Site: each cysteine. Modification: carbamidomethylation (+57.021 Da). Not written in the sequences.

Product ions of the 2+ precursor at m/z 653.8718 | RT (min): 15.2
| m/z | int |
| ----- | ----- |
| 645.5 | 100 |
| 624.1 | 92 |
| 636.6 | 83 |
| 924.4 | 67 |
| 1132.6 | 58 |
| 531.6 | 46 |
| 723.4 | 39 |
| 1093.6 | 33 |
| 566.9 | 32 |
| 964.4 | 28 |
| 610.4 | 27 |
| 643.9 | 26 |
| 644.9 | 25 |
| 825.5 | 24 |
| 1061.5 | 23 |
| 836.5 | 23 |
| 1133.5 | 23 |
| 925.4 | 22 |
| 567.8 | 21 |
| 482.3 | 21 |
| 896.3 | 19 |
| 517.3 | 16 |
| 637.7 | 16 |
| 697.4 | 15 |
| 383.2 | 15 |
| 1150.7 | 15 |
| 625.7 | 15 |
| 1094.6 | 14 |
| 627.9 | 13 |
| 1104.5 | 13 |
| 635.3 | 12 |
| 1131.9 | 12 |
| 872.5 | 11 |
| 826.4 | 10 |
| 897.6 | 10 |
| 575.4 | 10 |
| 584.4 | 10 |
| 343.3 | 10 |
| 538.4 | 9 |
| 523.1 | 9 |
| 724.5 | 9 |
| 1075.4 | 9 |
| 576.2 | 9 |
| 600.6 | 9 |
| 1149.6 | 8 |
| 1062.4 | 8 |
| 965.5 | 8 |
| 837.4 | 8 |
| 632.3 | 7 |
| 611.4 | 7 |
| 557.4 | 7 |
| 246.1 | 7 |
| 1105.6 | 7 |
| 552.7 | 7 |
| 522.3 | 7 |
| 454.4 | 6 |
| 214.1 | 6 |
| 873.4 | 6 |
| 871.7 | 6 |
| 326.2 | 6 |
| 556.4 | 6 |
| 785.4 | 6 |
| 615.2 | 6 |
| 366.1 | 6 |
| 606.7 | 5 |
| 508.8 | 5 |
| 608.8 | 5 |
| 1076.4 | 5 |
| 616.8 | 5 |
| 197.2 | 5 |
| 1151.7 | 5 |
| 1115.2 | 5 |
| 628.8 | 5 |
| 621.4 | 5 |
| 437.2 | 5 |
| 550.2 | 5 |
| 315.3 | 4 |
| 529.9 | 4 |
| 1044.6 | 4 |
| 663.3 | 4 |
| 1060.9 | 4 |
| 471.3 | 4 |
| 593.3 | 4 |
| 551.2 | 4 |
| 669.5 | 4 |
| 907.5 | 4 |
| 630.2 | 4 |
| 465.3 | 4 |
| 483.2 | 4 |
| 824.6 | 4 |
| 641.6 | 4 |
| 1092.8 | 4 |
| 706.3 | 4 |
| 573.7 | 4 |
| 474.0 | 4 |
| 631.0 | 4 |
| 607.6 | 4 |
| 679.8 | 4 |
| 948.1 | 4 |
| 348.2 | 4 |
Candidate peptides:
1) GREQILQVHAR - 0.99
Mods: none
Chemical formula: C55H95N21O16
Monoisotopic mass: 1305.7266 Da
Precursor mass error: +1.9 ppm
Intensity explained: 43%
Backbone bonds with an ion: 9 of 10
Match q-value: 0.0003
Protein match: ATP-dependent zinc metalloprotease FtsH (ftsH, B2UMY1)
Residues: 467-477
Protein's organism: Akkermansia muciniphila
Measured neutral mass: 1305.729 Da
Assigned peaks: b2-NH3 at 197.2; b2 at 214.1; y2 at 246.1; b3-NH3 at 326.2; b3 at 343.3; y3 at 383.2; y4-NH3 at 465.3; b4 at 471.3; y4 at 482.3; y4 isotope at 483.2; b9++ at 531.6; b10++ at 566.9; b5 at 584.4; y5-NH3 at 593.3; y5 at 610.4; y5 isotope at 611.4; b6 at 697.4; y6 at 723.4; y6 isotope at 724.5; b7 at 825.5; b7 isotope at 826.4; y7 at 836.5; y7 isotope at 837.4; b8-NH3 at 907.5; b8 at 924.4; b8 isotope at 925.4; b9-NH3 at 1044.6; b9 at 1061.5; b9 isotope at 1062.4; y9 at 1093.6; y9 isotope at 1094.6; b10 at 1132.6; b10 isotope at 1133.5

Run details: The origin of the sample is Akkermansia muciniphila ATCC BAA-835. Cell pellets lysed in SDS/DTT buffer by sonication; 40 µg protein run on a Bis-Tris gel, each lane cut into 3 slices, in-gel trypsin digestion; nLC-MS/MS on LTQ-Orbitrap XL, MaxQuant label-free quantification. Sample details: strain: Muc T (ATCC BAA-835); material: cells; genotype: wild type; medium: basal medium with 0.5% purified mucin; time: 15 h. Protein digestion was performed with trypsin. Fragmentation method: CID. Fragment tolerance: 0.5 m/z.